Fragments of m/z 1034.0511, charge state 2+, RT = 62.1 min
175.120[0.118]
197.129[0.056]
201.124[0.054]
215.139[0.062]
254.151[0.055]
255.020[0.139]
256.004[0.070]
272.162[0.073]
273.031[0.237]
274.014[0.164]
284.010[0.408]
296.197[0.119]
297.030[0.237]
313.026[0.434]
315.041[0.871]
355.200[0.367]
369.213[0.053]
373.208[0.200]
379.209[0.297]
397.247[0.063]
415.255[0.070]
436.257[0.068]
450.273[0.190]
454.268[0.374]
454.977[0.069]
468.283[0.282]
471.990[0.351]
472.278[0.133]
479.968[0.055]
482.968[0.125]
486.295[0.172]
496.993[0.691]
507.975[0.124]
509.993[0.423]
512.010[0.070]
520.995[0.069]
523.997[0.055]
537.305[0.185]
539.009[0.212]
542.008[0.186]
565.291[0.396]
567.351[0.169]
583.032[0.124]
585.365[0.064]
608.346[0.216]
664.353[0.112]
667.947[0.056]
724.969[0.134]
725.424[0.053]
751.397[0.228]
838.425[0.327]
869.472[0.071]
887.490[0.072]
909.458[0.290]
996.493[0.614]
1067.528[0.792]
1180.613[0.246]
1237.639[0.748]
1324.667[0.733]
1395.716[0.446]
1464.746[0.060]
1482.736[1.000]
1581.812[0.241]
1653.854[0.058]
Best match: ITVTAVSASGLASASSVWGFR (confidence 0.99)
Chemical formula: C92H147N25O29 | Monoisotopic mass: 2066.0797 Da | Precursor error: +3.9 ppm | Share of listed intensity explained: 54% | Bond coverage: 17 of 20 | Protein: Interleukin-27 receptor subunit alpha (IL27RA, Q6UWB1) | Position in protein: 391-411 | Taxon: Homo sapiens | Observed mass: 2066.088 Da | Stretches of unproven order: I1-T2, V3-T4, G19-F20
Fragment ions: 175.120 y1, 379.209 y3, 565.291 y4, 664.353 y5, 751.397 y6, 838.425 y7, 909.458 y8, 996.493 y9, 1067.528 y10, 1180.613 y11, 1237.639 y12, 1324.667 y13, 1395.716 y14, 1482.736 y15, 1581.812 y16, 215.139 b2, 415.255 b4, 486.295 b5, 585.365 b6, 887.490 b10, 1464.746 y15-H2O, 197.129 b2-H2O, 296.197 b3-H2O, 397.247 b4-H2O, 468.283 b5-H2O, 567.351 b6-H2O, 725.424 b8-H2O, 869.472 b10-H2O, 201.124 int TV, 254.151 int VTA-H2O, 272.162 int VTA, 373.208 int TVTA

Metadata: The sample was obtained from Homo sapiens. Digested with trypsin. MS2 fragmentation method: HCD.